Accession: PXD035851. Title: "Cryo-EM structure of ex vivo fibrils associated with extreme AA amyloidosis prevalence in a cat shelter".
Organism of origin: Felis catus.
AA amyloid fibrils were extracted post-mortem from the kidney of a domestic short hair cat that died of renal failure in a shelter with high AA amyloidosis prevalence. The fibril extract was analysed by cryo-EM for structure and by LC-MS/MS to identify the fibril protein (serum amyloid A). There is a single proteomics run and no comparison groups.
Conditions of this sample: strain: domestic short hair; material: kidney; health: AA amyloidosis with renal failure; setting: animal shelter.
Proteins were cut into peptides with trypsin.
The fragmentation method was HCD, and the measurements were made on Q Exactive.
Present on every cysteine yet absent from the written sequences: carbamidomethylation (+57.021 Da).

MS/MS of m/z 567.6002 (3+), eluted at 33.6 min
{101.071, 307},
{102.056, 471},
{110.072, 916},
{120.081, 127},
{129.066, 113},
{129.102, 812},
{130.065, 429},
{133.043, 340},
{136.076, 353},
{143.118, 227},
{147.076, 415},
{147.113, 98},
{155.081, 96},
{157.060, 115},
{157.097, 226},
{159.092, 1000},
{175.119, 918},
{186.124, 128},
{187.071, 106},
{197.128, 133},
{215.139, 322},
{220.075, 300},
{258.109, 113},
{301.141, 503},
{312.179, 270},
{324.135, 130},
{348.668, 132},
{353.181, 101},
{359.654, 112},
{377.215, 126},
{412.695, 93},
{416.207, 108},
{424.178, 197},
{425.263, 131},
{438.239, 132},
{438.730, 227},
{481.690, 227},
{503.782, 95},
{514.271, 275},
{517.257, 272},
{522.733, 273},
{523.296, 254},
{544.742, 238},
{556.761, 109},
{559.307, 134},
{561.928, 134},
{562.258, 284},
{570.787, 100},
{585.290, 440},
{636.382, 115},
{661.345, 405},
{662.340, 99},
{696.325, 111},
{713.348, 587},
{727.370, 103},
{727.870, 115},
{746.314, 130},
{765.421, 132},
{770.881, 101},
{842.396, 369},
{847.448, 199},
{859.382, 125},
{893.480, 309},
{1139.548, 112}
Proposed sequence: CSGKEPSLEQCLHR - 0.99
Modified residues: only the fixed ones
Formula: C68H113N23O24S2
Theoretical neutral mass: 1699.7770 Da
Precursor mass error: +1.0 ppm
Bond coverage: 10 of 13
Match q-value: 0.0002
Stretches of unproven order: G3-E5, P6-S7
Matched peaks: 101.071 -> immonium Q | 102.056 -> immonium E | 110.072 -> immonium H | 133.043 -> a1 | 175.119 -> y1 | 220.075 -> a2 | 312.179 -> y2 | 348.668 -> y5-NH3++ | 412.695 -> y6-H2O++ | 425.263 -> y3 | 561.928 -> p-NH3+++ | 585.290 -> y4 | 696.325 -> y5-NH3 | 713.348 -> y5 | 727.370 -> y12++ | 727.870 -> y12++ M+1 | 746.314 -> b7 | 770.881 -> y13++ | 842.396 -> y6 | 1139.548 -> y9
Probably mixed in: EIQELYGKR, charge 2, m/z 568.31; its peaks: 523.296 -> y4 | 636.382 -> y5 | 765.421 -> y6 | 893.480 -> y7